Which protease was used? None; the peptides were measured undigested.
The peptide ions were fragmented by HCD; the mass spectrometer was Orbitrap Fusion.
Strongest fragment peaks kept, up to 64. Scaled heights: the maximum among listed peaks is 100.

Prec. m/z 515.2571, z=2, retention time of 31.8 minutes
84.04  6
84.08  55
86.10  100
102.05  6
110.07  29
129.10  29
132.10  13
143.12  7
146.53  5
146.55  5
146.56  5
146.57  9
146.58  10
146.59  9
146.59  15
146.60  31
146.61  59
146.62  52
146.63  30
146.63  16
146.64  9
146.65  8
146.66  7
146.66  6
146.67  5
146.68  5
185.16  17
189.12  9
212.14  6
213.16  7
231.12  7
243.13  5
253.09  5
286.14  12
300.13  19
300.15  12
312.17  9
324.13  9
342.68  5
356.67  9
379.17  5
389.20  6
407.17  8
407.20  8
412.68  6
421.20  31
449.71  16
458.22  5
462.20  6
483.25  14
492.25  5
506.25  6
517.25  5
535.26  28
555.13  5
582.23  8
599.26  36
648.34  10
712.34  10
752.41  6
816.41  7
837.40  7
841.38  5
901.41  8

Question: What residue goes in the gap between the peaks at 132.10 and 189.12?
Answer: A residue mass of 57.02, that of glycine (G), matches the observed gap of 57.02.

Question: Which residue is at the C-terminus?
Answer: Leucine or isoleucine, written L/I.

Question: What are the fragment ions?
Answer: immonium L/I 86.10, immonium K-NH3 84.08, b5 599.26, b7(2+) 421.20, immonium H 110.07, b5-CH4SO 535.26, b5(2+) 300.13, b8(2+) 449.71, p-CH4SO(2+) 483.25, y1 132.10, y3-H2O 300.15, b6 712.34, b6-CH4SO 648.34, ADH internal 324.13, b6(2+) 356.67, y2 189.12, b5-NH3 582.23, y8 901.41, y8-CH4SO 837.40, b2-CH4SO 212.14, b4 462.20, immonium E 102.05, p-H2O(2+) 506.25, b7-NH3(2+) 412.68, immonium E-H2O 84.04, b7 841.38

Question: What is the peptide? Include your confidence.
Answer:
* KM(ox)ADHLEGL (0.99)

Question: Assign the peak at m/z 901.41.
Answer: The ion observed at m/z 901.41 is y8. It represents the last 8 residues (MADHLEGL), charge 1+.

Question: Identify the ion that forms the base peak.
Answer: The ion at m/z 86.10 is immonium L/I, corresponding to the immonium ion of leucine or isoleucine.